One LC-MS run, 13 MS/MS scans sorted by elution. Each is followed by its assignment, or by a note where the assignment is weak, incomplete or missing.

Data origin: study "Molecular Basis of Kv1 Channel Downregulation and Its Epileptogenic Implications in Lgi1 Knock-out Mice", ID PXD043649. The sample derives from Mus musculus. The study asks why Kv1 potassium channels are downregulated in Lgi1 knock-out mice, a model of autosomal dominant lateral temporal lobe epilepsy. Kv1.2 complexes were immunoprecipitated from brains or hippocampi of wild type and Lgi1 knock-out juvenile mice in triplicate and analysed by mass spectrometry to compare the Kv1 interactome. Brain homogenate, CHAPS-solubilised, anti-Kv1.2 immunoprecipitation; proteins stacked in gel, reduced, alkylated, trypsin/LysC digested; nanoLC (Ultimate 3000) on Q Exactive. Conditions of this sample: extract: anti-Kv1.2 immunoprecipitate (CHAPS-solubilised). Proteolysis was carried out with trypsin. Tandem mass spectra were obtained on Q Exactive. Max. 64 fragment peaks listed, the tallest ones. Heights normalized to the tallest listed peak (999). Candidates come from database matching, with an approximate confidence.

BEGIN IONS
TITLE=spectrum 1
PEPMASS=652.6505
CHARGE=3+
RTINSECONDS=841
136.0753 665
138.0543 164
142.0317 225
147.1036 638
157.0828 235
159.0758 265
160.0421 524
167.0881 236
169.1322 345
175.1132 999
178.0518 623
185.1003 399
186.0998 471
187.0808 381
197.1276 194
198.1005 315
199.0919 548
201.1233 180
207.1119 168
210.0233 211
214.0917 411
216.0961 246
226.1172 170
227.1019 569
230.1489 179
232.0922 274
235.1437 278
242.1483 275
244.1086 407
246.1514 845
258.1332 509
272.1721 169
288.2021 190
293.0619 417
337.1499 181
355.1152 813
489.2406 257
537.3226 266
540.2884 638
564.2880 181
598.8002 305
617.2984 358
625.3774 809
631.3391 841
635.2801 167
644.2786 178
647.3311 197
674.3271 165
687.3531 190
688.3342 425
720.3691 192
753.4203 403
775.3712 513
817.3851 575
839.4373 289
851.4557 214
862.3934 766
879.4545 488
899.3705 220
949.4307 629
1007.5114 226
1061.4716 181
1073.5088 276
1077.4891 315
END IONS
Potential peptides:
1. ARPSQLPEQSSSAQQN[Deamidated]AR [highly likely]
2. ARPSQLPEQSSSAQQ[Deamidated]NAR [less likely]
The peaks do not settle the modification site.
Mods: deamidation on N16
Identified fragments, taking the likeliest candidate: 246.1514 = y2 | 489.2406 = y4 | 617.2984 = y5 | 688.3342 = y6 | 775.3712 = y7 | 862.3934 = y8 | 949.4307 = y9 | 1077.4891 = y10 | 540.2884 = b5 | 879.4545 = b8 | 1007.5114 = b9

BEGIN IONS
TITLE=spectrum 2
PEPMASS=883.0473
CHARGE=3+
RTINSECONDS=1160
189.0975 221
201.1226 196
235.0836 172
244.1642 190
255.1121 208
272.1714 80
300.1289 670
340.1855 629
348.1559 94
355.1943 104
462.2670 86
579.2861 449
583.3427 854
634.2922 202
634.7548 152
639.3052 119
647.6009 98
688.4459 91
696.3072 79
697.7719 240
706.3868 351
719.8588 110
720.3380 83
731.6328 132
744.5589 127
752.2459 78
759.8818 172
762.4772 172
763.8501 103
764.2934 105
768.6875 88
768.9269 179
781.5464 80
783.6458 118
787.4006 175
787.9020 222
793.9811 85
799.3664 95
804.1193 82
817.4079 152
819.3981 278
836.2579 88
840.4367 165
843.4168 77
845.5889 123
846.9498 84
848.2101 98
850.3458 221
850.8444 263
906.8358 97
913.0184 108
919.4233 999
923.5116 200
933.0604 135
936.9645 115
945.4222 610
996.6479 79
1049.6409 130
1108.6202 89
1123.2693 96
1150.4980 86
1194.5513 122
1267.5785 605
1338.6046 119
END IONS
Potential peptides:
1. TVM[Oxidation]SGENADEASTAPGH[Carbamidomethyl]PQDGSYPR [about even]
Identified fragments: 272.1714 = y2 | 579.2861 = y5 | 919.4233 = y8 | 1267.5785 = y11 | 634.2922 = y11++ | 1338.6046 = y12 | 720.3380 = y13++ | 763.8501 = y14++ | 799.3664 = y15++ | 1150.4980 = y22++ | 201.1226 = b2 | 348.1559 = b3

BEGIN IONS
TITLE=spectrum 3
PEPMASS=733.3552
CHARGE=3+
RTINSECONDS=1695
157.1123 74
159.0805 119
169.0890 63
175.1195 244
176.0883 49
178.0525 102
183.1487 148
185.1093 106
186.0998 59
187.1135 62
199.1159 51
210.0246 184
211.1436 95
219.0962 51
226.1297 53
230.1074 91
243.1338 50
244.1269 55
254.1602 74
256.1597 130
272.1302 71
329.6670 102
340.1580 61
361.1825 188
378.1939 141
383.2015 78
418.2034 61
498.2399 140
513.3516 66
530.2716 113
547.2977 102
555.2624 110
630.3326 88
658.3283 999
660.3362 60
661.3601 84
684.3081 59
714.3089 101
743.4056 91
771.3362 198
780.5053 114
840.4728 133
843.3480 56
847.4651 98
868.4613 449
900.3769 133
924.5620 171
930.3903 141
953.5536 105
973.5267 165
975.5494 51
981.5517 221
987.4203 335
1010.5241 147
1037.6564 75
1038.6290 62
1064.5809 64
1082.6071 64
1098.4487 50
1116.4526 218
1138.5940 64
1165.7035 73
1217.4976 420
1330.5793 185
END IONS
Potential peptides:
1. RPEFQPLLTESESEHGE[Carbamidomethyl]R [less likely]
2. RPEFQPLLTESESE[Carbamidomethyl]HGER [less likely]
3. RPEFQPLLTESESEH[Carbamidomethyl]GER [less likely]
The peaks do not settle the modification site.
Identified fragments, taking the likeliest candidate: 175.1195 = y1 | 361.1825 = y2 | 418.2034 = y3 | 555.2624 = y4 | 684.3081 = y5 | 771.3362 = y6 | 900.3769 = y7 | 987.4203 = y8 | 1116.4526 = y9 | 1217.4976 = y10 | 1330.5793 = y11 | 254.1602 = b2 | 383.2015 = b3 | 530.2716 = b4 | 658.3283 = b5 | 329.6670 = b5++ | 378.1939 = b6++ | 868.4613 = b7 | 981.5517 = b8 | 1082.6071 = b9 | 1098.4487 = y9-H2O | 1064.5809 = b9-H2O | 630.3326 = a5 | 840.4728 = a7 | 953.5536 = a8 | 183.1487 = int(PL-CO) | 211.1436 = int(PL)

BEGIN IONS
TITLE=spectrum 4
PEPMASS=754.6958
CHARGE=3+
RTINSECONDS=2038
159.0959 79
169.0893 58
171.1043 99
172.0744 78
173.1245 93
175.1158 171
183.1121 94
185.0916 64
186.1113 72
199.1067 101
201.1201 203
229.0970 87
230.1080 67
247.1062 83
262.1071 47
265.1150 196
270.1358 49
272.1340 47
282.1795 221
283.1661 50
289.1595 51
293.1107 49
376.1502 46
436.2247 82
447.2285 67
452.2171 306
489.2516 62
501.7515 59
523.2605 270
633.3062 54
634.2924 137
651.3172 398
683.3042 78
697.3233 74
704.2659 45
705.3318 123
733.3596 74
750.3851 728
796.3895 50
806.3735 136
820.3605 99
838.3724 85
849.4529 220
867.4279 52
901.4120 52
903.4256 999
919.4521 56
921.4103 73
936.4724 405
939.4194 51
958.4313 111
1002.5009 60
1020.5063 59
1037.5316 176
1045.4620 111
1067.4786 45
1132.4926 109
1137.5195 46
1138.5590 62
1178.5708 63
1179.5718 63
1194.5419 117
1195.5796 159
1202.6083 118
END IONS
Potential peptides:
1. EYTC[Carbamidomethyl]K[Carbamidomethyl]VTQGTTSVVQSFNR [more likely than not]
Identified fragments: 175.1158 = y1 | 289.1595 = y2 | 436.2247 = y3 | 523.2605 = y4 | 651.3172 = y5 | 750.3851 = y6 | 849.4529 = y7 | 936.4724 = y8 | 1037.5316 = y9 | 293.1107 = b2 | 838.3724 = b6 | 939.4194 = b7 | 1067.4786 = b8 | 806.3735 = b14++ | 272.1340 = y2-NH3 | 633.3062 = y5-H2O | 634.2924 = y5-NH3 | 733.3596 = y6-NH3 | 919.4521 = y8-NH3 | 1020.5063 = y9-NH3 | 1178.5708 = y11-NH3 | 376.1502 = b3-H2O | 820.3605 = b6-H2O | 921.4103 = b7-H2O | 265.1150 = a2 | 183.1121 = int(VT-H2O) | 201.1201 = int(VT) | 1179.5718 = y11-NH3 isotope

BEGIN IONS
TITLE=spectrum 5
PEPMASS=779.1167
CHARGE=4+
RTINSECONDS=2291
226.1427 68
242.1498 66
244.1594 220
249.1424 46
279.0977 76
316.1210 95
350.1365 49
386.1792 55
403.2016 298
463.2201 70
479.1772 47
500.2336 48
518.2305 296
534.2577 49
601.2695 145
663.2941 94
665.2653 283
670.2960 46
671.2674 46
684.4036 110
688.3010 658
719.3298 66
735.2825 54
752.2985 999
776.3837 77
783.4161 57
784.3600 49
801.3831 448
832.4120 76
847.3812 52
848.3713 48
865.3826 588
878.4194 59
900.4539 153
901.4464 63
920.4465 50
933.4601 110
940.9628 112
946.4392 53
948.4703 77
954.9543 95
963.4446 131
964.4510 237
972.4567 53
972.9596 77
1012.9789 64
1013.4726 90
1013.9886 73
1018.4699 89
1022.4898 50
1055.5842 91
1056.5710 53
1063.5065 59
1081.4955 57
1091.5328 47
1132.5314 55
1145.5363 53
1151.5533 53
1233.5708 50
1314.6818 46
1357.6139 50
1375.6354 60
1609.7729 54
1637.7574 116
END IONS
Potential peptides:
1. TLYDAELSQLQQDVTDTN[Deamidated]VILSM[Oxidation]DNNR [less likely]
2. TLYDAELSQLQQDVTDTNVILSM[Oxidation]DNNR as its M+1 isotope [less likely]
3. TLYDAELSQLQ[Deamidated]QDVTDTNVILSM[Oxidation]DNNR [less likely]
4. TLYDAELSQ[Deamidated]LQQDVTDTNVILSM[Oxidation]DNNR [less likely]
Deamidation and a 13C precursor both add about 1 Da.
Identified fragments, taking the likeliest candidate: 403.2016 = y3 | 518.2305 = y4 | 665.2653 = y5 | 752.2985 = y6 | 865.3826 = y7 | 386.1792 = y3-NH3 | 601.2695 = y5-CH4SO | 688.3010 = y6-CH4SO | 801.3831 = y7-CH4SO | 1145.5363 = y20-H2O++ | 350.1365 = int(YDA) | 463.2201 = int(LYDA) | 479.1772 = int(YDAE)

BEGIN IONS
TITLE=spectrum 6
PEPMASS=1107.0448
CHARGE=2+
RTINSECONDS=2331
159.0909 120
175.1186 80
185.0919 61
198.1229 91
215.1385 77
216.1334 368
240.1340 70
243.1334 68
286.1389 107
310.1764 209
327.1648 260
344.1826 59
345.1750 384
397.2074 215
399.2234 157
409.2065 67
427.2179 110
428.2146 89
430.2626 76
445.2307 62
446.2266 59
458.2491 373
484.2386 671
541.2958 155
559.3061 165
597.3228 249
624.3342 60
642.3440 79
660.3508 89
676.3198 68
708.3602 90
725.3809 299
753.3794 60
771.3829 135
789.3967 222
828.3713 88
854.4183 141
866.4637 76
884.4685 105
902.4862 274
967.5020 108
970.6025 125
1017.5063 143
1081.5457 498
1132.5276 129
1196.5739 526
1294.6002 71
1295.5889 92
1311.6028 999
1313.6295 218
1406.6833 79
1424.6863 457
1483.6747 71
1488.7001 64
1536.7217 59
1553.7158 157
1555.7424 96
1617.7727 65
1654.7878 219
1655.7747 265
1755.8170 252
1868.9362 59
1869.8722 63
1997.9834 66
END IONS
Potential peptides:
1. SKELTTEIDN[Deamidated]NIEQISSYK [almost certain]
Mods: deamidation on N10
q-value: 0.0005
Identified fragments: 310.1764 = y2 | 397.2074 = y3 | 484.2386 = y4 | 597.3228 = y5 | 725.3809 = y6 | 854.4183 = y7 | 967.5020 = y8 | 1081.5457 = y9 | 1196.5739 = y10 | 1311.6028 = y11 | 1424.6863 = y12 | 1553.7158 = y13 | 1654.7878 = y14 | 1755.8170 = y15 | 216.1334 = b2 | 345.1750 = b3 | 559.3061 = b5 | 660.3508 = b6 | 789.3967 = b7 | 902.4862 = b8 | 1017.5063 = b9 | 1132.5276 = b10 | 1488.7001 = b13 | 708.3602 = y6-NH3 | 1406.6833 = y12-H2O | 198.1229 = b2-H2O | 327.1648 = b3-H2O | 541.2958 = b5-H2O | 642.3440 = b6-H2O | 771.3829 = b7-H2O | 884.4685 = b8-H2O | 215.1385 = int(LT) | 243.1334 = int(EL) | 344.1826 = int(ELT) | 445.2307 = int(ELTT)

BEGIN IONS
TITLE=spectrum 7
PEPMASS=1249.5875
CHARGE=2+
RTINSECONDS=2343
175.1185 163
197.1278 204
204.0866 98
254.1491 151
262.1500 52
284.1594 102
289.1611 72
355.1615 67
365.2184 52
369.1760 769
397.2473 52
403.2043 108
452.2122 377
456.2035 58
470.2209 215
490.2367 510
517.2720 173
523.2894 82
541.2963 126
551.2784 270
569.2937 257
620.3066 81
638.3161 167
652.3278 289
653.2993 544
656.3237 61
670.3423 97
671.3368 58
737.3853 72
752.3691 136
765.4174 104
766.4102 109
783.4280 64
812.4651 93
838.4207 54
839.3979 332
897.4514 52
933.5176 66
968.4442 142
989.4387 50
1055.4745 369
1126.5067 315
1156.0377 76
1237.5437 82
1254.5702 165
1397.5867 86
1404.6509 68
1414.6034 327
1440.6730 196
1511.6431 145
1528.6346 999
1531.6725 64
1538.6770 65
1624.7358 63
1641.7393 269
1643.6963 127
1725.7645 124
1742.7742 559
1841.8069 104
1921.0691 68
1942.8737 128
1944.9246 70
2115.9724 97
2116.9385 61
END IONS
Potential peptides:
1. SVPVGDTVTINC[Carbamidomethyl]QASQ[Deamidated]SVYSNNR as its M+1 isotope [highly likely]
Mods: carbamidomethylation on C12 and deamidation on Q16
Identified fragments: 175.1185 = y1 | 289.1611 = y2 | 403.2043 = y3 | 490.2367 = y4 | 653.2993 = y5 | 752.3691 = y6 | 839.3979 = y7 | 968.4442 = y8 | 1055.4745 = y9 | 1126.5067 = y10 | 1254.5702 = y11 | 1414.6034 = y12 | 1528.6346 = y13 | 1641.7393 = y14 | 1742.7742 = y15 | 1942.8737 = y17 | 1156.0377 = y21++ | 284.1594 = b3 | 656.3237 = b7 | 1237.5437 = y11-NH3 | 1397.5867 = y12-NH3 | 1725.7645 = y15-NH3 | 365.2184 = b4-H2O | 638.3161 = b7-H2O | 737.3853 = b8-H2O | 838.4207 = b9-H2O | 197.1278 = int(VP) | 254.1491 = int(PVG) | 369.1760 = int(PVGD) | 470.2209 = int(PVGDT) | 569.2937 = int(PVGDTV)

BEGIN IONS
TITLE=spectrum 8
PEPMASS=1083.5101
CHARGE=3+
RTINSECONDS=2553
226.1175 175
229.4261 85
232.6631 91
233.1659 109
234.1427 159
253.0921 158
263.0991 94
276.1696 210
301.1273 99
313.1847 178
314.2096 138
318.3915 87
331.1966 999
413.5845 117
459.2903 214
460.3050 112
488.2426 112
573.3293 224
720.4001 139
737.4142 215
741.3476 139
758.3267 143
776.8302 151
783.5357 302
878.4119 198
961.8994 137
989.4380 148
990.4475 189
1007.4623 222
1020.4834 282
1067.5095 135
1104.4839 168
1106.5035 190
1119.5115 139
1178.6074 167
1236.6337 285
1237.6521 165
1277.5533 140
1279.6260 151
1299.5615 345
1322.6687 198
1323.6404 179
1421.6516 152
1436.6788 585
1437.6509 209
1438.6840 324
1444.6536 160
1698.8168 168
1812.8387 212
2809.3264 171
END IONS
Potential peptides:
1. KFTQC[Carbamidomethyl]NVEEYHDFLNSGGGAC[Carbamidomethyl]LFNKPSK as its M+1 isotope [more likely than not]
2. KFTQC[Carbamidomethyl]NVEEYHDFLN[Deamidated]SGGGAC[Carbamidomethyl]LFNKPSK [less likely]
Deamidation and a 13C precursor both add about 1 Da.
Identified fragments, taking the likeliest candidate: 234.1427 = y2 | 331.1966 = y3 | 459.2903 = y4 | 573.3293 = y5 | 720.4001 = y6 | 1178.6074 = y11 | 1322.6687 = y13 | 1436.6788 = y14 | 276.1696 = b2 | 878.4119 = b7 | 1007.4623 = b8 | 1299.5615 = b10 | 313.1847 = y3-H2O | 488.2426 = b4-NH3 | 989.4380 = b8-H2O | 990.4475 = b8-NH3 | 253.0921 = int(HD) | 263.0991 = int(DF) | 301.1273 = int(YH)

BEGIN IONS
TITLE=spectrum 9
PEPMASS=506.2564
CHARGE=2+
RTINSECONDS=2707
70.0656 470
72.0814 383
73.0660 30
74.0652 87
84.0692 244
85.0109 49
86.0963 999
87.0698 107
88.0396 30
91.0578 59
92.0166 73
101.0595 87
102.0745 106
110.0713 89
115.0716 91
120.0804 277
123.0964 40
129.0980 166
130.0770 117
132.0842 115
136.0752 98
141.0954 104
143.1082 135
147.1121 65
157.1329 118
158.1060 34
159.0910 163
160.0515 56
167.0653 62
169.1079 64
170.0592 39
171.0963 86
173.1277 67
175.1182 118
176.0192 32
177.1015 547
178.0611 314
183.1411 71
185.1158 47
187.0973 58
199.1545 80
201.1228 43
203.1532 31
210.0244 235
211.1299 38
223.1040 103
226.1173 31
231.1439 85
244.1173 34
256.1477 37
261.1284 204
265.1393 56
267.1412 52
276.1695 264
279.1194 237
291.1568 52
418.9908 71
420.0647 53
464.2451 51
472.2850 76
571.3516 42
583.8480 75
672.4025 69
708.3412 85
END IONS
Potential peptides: unknown

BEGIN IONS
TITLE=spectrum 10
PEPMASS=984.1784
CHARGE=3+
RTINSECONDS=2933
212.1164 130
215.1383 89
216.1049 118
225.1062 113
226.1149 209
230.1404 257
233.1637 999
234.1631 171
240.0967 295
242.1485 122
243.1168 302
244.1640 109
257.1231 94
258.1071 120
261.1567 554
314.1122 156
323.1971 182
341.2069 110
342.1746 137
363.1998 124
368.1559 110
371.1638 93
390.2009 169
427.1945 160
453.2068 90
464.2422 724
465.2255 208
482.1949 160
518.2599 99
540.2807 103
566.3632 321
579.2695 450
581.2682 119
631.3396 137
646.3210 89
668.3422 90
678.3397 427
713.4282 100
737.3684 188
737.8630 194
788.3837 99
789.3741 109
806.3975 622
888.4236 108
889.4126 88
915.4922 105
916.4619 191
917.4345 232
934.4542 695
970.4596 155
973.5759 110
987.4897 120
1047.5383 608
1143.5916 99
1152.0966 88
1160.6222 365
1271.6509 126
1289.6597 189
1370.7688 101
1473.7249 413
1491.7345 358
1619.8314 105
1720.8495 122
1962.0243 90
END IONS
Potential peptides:
1. FLEQQNQVLRTKWELLQQLDVGSR with a sodium ion in place of a proton (+21.982 Da) (unlocalised) [less likely]
Identified fragments: 668.3422 = y6 | 261.1567 = b2 | 390.2009 = b3 | 518.2599 = b4 | 646.3210 = b5 | 888.4236 = b7 | 987.4897 = b8 | 631.3396 = y11-H2O++ | 970.4596 = b8-NH3 | 233.1637 = a2

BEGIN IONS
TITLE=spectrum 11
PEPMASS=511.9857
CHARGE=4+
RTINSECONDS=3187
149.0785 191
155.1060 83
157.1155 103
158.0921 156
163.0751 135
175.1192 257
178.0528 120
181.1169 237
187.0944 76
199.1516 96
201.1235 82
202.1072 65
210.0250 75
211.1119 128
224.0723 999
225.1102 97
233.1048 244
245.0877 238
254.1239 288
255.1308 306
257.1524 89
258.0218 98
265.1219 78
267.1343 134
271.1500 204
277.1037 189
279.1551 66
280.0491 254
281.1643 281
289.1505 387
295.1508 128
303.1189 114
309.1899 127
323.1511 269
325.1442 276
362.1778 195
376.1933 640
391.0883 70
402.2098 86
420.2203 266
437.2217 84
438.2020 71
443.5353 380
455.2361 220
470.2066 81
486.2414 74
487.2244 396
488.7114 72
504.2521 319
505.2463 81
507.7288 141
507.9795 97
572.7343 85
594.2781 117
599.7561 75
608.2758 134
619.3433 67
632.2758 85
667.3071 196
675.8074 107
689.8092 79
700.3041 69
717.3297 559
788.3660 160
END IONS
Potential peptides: no peptide assigned

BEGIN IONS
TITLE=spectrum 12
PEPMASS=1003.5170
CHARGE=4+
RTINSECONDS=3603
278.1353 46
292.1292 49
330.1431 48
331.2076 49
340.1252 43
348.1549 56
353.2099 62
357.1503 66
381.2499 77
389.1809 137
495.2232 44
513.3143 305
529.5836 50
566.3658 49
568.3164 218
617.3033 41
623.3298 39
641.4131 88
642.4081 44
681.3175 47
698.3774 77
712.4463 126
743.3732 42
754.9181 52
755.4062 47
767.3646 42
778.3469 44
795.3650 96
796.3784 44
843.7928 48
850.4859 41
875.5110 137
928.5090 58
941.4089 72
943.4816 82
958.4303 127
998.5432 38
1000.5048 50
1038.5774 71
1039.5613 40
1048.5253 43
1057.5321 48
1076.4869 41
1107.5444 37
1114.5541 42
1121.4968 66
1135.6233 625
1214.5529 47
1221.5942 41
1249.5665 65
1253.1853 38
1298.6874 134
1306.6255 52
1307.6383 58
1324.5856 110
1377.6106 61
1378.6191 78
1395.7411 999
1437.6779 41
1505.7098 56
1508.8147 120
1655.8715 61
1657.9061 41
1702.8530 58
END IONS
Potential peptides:
1. YPSYGLNYYQQKPVALIN[Deamidated]NQFLPYPYYAKPAAVR [about even]
2. YPSYGLNYYQQKPVALINN[Deamidated]QFLPYPYYAKPAAVR [less likely]
3. YPSYGLNYYQQKPVALINNQFLPYPYYAKPAAVR as its M+1 isotope [less likely]
Identified fragments, taking the likeliest candidate: 513.3143 = y5 | 641.4131 = y6 | 712.4463 = y7 | 875.5110 = y8 | 1038.5774 = y9 | 1135.6233 = y10 | 568.3164 = y10++ | 1298.6874 = y11 | 1395.7411 = y12 | 698.3774 = y12++ | 1508.8147 = y13 | 754.9181 = y13++ | 348.1549 = b3 | 681.3175 = b6 | 795.3650 = b7 | 958.4303 = b8 | 1121.4968 = b9 | 1249.5665 = b10 | 1377.6106 = b11 | 1505.7098 = b12 | 943.4816 = b16++ | 1057.5321 = b18++ | 1114.5541 = b19++ | 330.1431 = b3-H2O | 778.3469 = b7-NH3 | 941.4089 = b8-NH3 | 1048.5253 = b18-H2O++ | 292.1292 = int(YQ) | 381.2499 = int(PVAL) | 495.2232 = int(PYYA) | 1378.6191 = b11 isotope

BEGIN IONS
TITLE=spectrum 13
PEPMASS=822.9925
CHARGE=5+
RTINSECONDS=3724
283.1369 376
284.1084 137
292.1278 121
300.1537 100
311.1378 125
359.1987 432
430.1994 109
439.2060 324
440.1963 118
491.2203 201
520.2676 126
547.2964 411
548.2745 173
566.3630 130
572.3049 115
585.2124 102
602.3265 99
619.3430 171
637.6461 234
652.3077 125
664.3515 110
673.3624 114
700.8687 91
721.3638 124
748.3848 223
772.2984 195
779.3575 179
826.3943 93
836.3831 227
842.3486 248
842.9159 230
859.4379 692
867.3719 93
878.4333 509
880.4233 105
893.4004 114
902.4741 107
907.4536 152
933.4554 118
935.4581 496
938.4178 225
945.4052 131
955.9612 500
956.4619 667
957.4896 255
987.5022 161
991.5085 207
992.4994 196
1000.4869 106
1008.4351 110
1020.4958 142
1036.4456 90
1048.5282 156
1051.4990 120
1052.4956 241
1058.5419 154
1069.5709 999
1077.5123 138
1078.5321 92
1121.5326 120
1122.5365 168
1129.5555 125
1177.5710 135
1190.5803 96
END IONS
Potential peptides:
1. FYQLGEEALAAFREDEGC[Carbamidomethyl]LPEGGEDEKPLPSQPFQR as its M+1 isotope [highly likely]
Mods: carbamidomethylation on C18
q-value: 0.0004
Identified fragments: 547.2964 = y4 | 859.4379 = y7 | 1069.5709 = y9 | 721.3638 = y12++ | 842.9159 = y15++ | 907.4536 = y16++ | 955.9612 = y17++ | 637.6461 = y17+++ | 1020.4958 = y27+++ | 311.1378 = b2 | 439.2060 = b3 | 867.3719 = b7 | 938.4178 = b8 | 1051.4990 = b9 | 1122.5365 = b10 | 300.1537 = int(LGE) | 585.2124 = int(PEGGED) | 956.4619 = y17++ isotope | 1052.4956 = b9 isotope